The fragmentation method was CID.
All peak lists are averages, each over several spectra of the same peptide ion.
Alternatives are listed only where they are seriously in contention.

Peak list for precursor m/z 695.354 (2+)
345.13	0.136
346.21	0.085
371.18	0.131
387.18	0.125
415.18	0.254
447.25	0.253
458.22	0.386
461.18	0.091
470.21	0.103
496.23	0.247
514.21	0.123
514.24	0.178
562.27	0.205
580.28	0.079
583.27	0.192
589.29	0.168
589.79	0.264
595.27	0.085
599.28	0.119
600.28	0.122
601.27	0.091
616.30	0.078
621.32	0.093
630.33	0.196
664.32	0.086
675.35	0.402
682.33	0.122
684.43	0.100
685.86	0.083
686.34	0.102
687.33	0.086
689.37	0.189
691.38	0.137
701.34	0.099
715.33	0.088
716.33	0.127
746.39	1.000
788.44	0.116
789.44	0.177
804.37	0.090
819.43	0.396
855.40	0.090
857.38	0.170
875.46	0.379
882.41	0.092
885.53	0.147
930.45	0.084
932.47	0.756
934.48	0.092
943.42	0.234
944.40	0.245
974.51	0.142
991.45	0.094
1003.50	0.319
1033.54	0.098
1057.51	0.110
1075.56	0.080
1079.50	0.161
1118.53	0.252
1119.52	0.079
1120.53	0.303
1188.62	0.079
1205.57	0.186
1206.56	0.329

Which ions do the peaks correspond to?
y3 at 346.21, y4 at 447.25, y5 at 562.27, y6 at 675.35, y7 at 746.39, y8 at 932.47, y9 at 1003.50, y10 at 1118.53, y11 at 1205.57, b4 at 387.18, b5 at 458.22, b7 at 715.33, b9 at 943.42, a7 at 687.33, precursor-H2O++ at 686.34

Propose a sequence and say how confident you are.
ALSDAWALDTAQK (high)

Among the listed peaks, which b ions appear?
b4, b5, b7 and b9.

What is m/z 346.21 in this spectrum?
m/z 346.21 is labelled y3, which refers to the last 3 residues (AQK), charge 1+.

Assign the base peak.
The ion y7 gives the peak at m/z 746.39; it corresponds to the last 7 residues (ALDTAQK), charge 1+.